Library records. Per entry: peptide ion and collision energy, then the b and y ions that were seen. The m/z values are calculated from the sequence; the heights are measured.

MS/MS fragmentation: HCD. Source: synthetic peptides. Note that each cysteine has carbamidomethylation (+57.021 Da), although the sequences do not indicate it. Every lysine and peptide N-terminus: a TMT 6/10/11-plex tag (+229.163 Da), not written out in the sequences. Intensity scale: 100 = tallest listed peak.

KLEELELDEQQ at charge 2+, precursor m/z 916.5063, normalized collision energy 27
843.4717 100.0 b10^2
714.9211 87.0 b8^2
779.4424 49.0 b9^2
600.8657 28.0 b6^2
657.4077 23.0 b7^2
147.0764 13.0 y1
275.1350 13.0 y2
1200.7240 13.0 b6
587.4281 10.0 b1
958.5974 8.0 b4
1313.8081 8.0 b7
1428.8350 7.0 b8
536.3444 6.0 b5^2
1071.6814 6.0 b5
1557.8776 6.0 b9
632.2886 5.0 y5
404.1776 4.0 y3
700.5121 4.0 b2
519.2045 3.0 y4
761.3312 2.0 y6
1003.4578 1.0 y8

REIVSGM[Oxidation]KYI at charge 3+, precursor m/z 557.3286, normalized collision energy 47
258.1606 100.0 b2^2
652.4232 35.6 y3
193.6393 34.3 b1^2
386.2713 32.9 b1
314.7026 28.8 b3^2
515.3139 28.8 b2
436.2636 23.3 b6^2
871.5199 19.2 b6
628.3979 17.8 b3
295.1652 16.4 y2
407.7528 13.7 b5^2
132.1019 12.3 y1
578.3359 11.0 y8^2
727.4664 11.0 b4
364.2368 8.2 b4^2

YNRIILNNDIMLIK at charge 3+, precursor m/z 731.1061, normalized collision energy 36
673.3749 100.0 b9^2
733.4844 32.2 y4
376.2757 25.0 y1
729.9169 25.0 b10^2
489.3598 23.2 y2
602.4438 23.2 y3
795.4372 23.2 b11^2
846.5684 16.1 y5
851.9792 14.3 b12^2
1345.7426 10.7 b9
615.8615 7.1 b8^2
558.8400 5.4 b7^2
1189.6812 5.4 y8
332.1924 3.6 b3^2
445.2765 3.6 b5^2
908.5212 3.6 b13^2
961.5953 3.6 y6
1002.6298 3.6 b6
1075.6383 3.6 y7
1116.6727 3.6 b7
1302.7653 3.6 y9
1589.8671 3.6 b11
501.8185 1.8 b6^2
663.3776 1.8 b3
889.5457 1.8 b5
900.0424 1.8 y13^2
1702.9512 1.8 b12